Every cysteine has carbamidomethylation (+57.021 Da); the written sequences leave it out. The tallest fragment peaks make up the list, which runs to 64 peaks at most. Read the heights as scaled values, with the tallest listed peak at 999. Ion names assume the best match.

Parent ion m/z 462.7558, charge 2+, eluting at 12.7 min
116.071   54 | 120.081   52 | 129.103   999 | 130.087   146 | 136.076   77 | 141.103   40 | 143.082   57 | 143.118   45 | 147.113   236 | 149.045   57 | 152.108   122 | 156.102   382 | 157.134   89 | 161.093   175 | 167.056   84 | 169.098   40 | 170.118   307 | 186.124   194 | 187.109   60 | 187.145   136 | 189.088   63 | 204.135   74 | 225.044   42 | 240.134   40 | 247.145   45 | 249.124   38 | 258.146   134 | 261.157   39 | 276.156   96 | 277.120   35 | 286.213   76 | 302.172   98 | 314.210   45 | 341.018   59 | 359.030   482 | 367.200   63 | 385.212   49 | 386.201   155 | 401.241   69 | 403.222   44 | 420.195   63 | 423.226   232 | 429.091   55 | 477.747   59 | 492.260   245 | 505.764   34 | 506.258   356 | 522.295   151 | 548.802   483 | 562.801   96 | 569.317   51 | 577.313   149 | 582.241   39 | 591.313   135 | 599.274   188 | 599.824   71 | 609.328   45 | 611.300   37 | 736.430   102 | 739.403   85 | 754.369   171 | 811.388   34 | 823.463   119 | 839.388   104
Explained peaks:
ion	m/z
y1	147.11
y2	276.16
y3	423.23
y4	522.30
y5	736.43
y6	823.46
b2	189.09
b3	403.22
y1-H2O	129.10
y1-NH3	130.09
y2-H2O	258.15
b3-H2O	385.21
a2	161.09
F immonium	120.08
First choice: TSK(+86.04)VFEK (0.90)
Modifications: hydroxyisobutyrylation on K3 | Theoretical neutral mass: 923.4964 Da | Precursor error: +0.7 ppm | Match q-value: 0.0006 | Observed mass: 923.497 Da

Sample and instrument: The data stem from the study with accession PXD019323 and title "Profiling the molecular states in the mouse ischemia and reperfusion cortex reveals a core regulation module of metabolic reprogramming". Sampled organism(s): Mus musculus. Cleaved with trypsin. Acquisition details: instrument Q Exactive Plus, fragmentation HCD.